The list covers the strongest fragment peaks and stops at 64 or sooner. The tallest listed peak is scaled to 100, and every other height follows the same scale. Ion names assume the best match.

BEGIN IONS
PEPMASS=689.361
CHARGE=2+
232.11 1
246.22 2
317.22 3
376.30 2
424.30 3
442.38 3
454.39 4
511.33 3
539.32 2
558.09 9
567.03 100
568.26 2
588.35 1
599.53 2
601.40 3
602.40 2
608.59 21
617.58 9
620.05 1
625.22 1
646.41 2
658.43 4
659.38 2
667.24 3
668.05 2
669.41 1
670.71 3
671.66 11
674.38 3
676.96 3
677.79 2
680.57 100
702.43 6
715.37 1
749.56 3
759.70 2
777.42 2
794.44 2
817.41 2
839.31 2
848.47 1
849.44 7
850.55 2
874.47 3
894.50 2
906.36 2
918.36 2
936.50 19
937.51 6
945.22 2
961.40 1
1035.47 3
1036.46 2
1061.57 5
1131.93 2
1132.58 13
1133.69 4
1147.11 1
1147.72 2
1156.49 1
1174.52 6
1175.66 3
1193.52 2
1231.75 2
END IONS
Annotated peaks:
  317.22 y3
  454.39 y4
  601.40 y5
  702.43 y6
  849.44 y7
  936.50 y8
  1035.47 y9
  1132.58 y10
  567.03 y10++
  617.58 y11++
  442.38 b5
  777.42 b8
  1061.57 b10
  1174.52 b11
  558.09 y10-H2O++
  608.59 y11-H2O++
  424.30 b5-H2O
  511.33 b6-H2O
  658.43 b7-H2O
  680.57 p-H2O++
  659.38 b7-H2O M+1
  850.55 y7 M+1
  937.51 y8 M+1
  1036.46 y9 M+1
  1133.69 y10 M+1
  1175.66 b11 M+1
Assignment: SGTPVSFTFHLGK [99%]
Mods: none; Explained intensity: 81%; Bond coverage: 10 of 12; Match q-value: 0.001; Order not shown by the fragments: S1-G2, G12-K13

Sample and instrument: The study's record names Bathymodiolus thermophilus and Bathymodiolus azoricus. enzyme=trypsin. Expect fragment mass errors of up to 0.5 m/z.